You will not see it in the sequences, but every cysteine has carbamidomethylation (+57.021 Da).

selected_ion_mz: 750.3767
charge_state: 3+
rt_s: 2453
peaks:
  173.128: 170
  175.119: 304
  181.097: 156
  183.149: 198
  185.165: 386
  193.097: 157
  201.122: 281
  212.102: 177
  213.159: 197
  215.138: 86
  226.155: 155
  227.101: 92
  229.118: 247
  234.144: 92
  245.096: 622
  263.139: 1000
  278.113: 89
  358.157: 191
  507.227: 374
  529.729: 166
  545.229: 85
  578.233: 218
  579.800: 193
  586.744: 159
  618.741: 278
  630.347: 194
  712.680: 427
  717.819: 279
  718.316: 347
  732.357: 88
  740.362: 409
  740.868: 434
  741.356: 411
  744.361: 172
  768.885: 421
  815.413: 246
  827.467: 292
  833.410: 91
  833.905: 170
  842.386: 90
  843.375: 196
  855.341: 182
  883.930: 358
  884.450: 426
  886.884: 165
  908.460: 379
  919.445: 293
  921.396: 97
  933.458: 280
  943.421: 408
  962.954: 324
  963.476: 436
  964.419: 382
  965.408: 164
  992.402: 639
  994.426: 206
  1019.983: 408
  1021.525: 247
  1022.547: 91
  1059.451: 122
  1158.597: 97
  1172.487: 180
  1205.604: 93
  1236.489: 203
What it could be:
1) LPNSATEGPSHHINFALSNSR (99%)
Chemical formula: C96H149N31O32 | Calculated mass: 2248.0985 Da | Precursor error: +4.3 ppm | Cleavages seen: 12 of 20 | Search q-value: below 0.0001 | Protein: Peptidase M13 N-terminal domain-containing protein (A0A7M7QV88) | Species: Nasonia vitripennis | Precursor neutral mass: 2248.108 Da | Stretches of unproven order: P9-H11, N14-S20
Fragment matches: y1 at 175.119, a2 at 183.149, y10²⁺ at 579.800, y20³⁺ at 712.680, y13²⁺ at 740.362, y13²⁺ isotope at 740.868, parent-H2O³⁺ at 744.361, y14²⁺ at 768.885, y15²⁺ at 833.410, y15²⁺ isotope at 833.905, y16²⁺ at 883.930, y8 at 908.460, y17²⁺ at 919.445, y18²⁺ at 962.954, y19²⁺ at 1019.983, y9 at 1021.525, y10 at 1158.597

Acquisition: Organism of origin: Nasonia vitripennis. The sample was digested using trypsin. MS/MS acquired on Q Exactive HF.